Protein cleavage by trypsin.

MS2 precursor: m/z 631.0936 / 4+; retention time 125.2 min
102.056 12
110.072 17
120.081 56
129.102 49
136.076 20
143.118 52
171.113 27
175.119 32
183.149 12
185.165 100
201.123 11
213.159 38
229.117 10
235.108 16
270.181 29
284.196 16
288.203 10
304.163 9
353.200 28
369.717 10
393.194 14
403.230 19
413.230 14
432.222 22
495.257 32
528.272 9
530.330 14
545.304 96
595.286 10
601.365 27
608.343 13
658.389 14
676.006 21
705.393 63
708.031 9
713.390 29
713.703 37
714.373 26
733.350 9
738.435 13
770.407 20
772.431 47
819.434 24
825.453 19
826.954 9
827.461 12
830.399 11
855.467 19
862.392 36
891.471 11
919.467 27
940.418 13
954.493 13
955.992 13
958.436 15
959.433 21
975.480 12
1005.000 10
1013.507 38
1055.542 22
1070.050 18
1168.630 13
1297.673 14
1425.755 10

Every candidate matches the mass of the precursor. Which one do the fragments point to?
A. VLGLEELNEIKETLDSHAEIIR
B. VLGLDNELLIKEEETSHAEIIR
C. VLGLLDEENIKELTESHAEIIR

It's C: VLGLLDEENIKELTESHAEIIR. For the b and y ions, the match counts are 13 for A, 15 for B and 25 for C.

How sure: very high, 99%
Annotated peaks: {"Imm-E": 102.056, "Imm-H": 110.072, "internal-LG-CO": 143.118, "internal-LG": 171.113, "y1": 175.119, "a2": 185.165, "internal-LD-CO": 201.123, "b2": 213.159, "internal-LD": 229.117, "b3": 270.181, "internal-LGL": 284.196, "y2": 288.203, "y6²⁺": 369.717, "y7²⁺": 413.230, "y9²⁺": 528.272, "y4": 530.330, "y5": 601.365, "y17³⁺": 676.006, "y12²⁺": 713.390, "y18³⁺": 713.703, "y6": 738.435, "y20³⁺": 770.407, "y7": 825.453, "y14²⁺": 826.954, "y14²⁺+i": 827.461, "y15²⁺": 891.471, "y8": 954.493, "y16²⁺": 955.992, "y17-NH3²⁺": 1005.000, "y17²⁺": 1013.507, "y9": 1055.542, "y18²⁺": 1070.050, "y10": 1168.630, "y11": 1297.673, "y12": 1425.755}
Probably mixed in: DFKVDQEIM(+15.99)NIIQER (3+, m/z 631.98): y2 304.163, y3 432.222, y4 545.304, y5 658.389, b6 733.350, y6 772.431, b7 862.392, y7 919.467, b8 975.480